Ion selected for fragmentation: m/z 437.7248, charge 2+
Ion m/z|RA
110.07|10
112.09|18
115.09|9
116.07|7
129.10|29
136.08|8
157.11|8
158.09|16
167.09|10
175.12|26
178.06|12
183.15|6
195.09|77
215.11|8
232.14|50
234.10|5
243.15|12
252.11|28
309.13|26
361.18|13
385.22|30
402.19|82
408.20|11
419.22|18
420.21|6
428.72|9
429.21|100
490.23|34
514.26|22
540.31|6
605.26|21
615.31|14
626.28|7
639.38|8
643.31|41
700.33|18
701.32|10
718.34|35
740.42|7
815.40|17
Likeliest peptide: RLDEEGR
Probability: 80%
Also possible: RIDEEGR (prob. 15%)
Mass alone cannot separate the I and L versions.
Measured neutral mass: 873.435 Da
Labelled peaks for the leading candidate: R-NH3 immonium at 112.09, y1-H2O at 157.11, y1-NH3 at 158.09, y1 at 175.12, y2-NH3 at 215.11, y2 at 232.14, y3 at 361.18, b3 at 385.22, parent-H2O++ at 428.72, parent-NH3++ at 429.21, y4 at 490.23, b4 at 514.26, y5 at 605.26, a5 at 615.31, b5-NH3 at 626.28, b5 at 643.31, b6 at 700.33, y6-NH3 at 701.32, y6 at 718.34

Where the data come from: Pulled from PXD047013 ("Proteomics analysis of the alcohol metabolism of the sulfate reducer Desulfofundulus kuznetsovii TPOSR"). The biological source of the sample is Desulfofundulus sp. TPOSR. Experimental condition: strain: TPOSR (DSM 110707); genome: GCF_011393055.1; material: cells; treatment: lactate (20 mM) as electron donor; time: mid-exponential phase. Digested with trypsin. The instrument in this experiment was Orbitrap Exploris 480; ions were fragmented by HCD.